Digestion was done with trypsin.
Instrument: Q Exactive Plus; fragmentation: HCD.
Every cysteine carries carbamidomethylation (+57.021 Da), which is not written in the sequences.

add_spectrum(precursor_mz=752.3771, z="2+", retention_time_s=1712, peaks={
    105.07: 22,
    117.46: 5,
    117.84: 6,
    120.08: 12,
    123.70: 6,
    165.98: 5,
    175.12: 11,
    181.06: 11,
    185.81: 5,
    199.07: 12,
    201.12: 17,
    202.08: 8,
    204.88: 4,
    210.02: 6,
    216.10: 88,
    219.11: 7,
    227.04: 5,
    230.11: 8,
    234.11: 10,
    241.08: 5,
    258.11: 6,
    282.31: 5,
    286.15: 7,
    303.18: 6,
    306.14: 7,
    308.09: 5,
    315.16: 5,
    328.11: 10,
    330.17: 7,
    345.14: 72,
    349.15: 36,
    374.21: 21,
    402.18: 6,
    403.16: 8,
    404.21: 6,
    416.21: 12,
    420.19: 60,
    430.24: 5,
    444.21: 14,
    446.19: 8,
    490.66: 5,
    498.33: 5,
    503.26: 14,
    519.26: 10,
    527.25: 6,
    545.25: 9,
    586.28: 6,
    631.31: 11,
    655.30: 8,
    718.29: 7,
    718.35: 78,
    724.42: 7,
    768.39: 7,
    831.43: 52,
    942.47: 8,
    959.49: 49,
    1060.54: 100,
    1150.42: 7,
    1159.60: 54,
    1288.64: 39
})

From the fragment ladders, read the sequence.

The precursor ion (m/z 752.3771, charge 2+) has a neutral mass of 1502.740 Da.

y ions in order from the C-terminus, measured from water plus a proton (19.018):
y1 175.12: +156.10 = R
y2 303.18: +128.06 = Q
y3 374.21: +71.03 = A
y4 503.26: +129.05 = E
y5 631.31: +128.05 = Q
y6 718.35: +87.04 = S
y7 831.43: +113.08 = L/I
y8 959.49: +128.06 = Q
y9 1060.54: +101.05 = T
y10 1159.60: +99.06 = V
y11 1288.64: +129.04 = E
What remains between the final y ion and the whole peptide (MH+)? 215.11 = possibly N + T, or Q + S (order not shown)

The b-ion series, read from the N-terminus, with a start of 1.007 (one proton):
b2 216.10: +215.09 = possibly N + T, or Q + S (order not shown)
b3 345.14: +129.04 = E
b4 444.21: +99.07 = V
b5 545.25: +101.04 = T

Result: [215.09]EVTQLSQEAQR, incomplete where a mass is shown. L is written for L/I.

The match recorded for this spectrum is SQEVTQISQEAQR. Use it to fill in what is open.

The gap of 215.09 is SQ, calculated 215.091.
Total: 1502.732 Da calculated, 1502.740 Da from the precursor.

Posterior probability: 0.99
Explained peaks:
| m/z | ion |
|---|---|
| 175.12 | y1 |
| 199.07 | b2-NH3 |
| 201.12 | internal-VT |
| 216.10 | b2 |
| 230.11 | internal-TQ |
| 258.11 | internal-QE |
| 286.15 | y2-NH3 |
| 303.18 | y2 |
| 328.11 | b3-NH3 |
| 330.17 | internal-EVT |
| 345.14 | b3 |
| 374.21 | y3 |
| 416.21 | a4 |
| 444.21 | b4 |
| 503.26 | y4 |
| 527.25 | b5-H2O |
| 545.25 | b5 |
| 631.31 | y5 |
| 655.30 | b6-H2O |
| 718.35 | y6 |
| 768.39 | b7-H2O |
| 831.43 | y7 |
| 942.47 | y8-NH3 |
| 959.49 | y8 |
| 1060.54 | y9 |
| 1159.60 | y10 |
| 1288.64 | y11 |